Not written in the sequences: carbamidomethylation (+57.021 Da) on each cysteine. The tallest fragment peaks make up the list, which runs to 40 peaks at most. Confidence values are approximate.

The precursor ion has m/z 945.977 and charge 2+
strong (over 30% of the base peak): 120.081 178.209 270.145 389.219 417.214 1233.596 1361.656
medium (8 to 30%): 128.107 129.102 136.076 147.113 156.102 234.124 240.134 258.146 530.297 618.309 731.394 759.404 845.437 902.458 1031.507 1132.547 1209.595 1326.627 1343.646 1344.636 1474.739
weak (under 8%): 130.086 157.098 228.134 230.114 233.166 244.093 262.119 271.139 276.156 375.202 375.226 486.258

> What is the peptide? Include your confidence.
(ac)-INFIQTTEGNLNEVEK
Probability correct: 99%

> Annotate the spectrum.
mz,ion
147.113,y1
276.156,y2
375.226,y3
618.309,y5
731.394,y6
845.437,y7
902.458,y8
1031.507,y9
1132.547,y10
1233.596,y11
1361.656,y12
1474.739,y13
156.102,b1
270.145,b2
417.214,b3
530.297,b4
759.404,b6
129.102,y1-H2O
130.086,y1-NH3
258.146,y2-H2O
486.258,y4-H2O
1343.646,y12-H2O
1344.636,y12-NH3
128.107,a1
389.219,a3
228.134,int NL
230.114,int QT
234.124,int NF-CO
244.093,int NE
262.119,int NF
375.202,int NFI
120.081,immonium F

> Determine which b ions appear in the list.
b1, b2, b3, b4 and b6.

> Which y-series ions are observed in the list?
y1, y2, y3, y5, y6, y7, y8, y9, y10, y11, y12 and y13.

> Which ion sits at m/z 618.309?
Assignment for m/z 618.309: y5, i.e. the last 5 residues (NEVEK), charge 1+.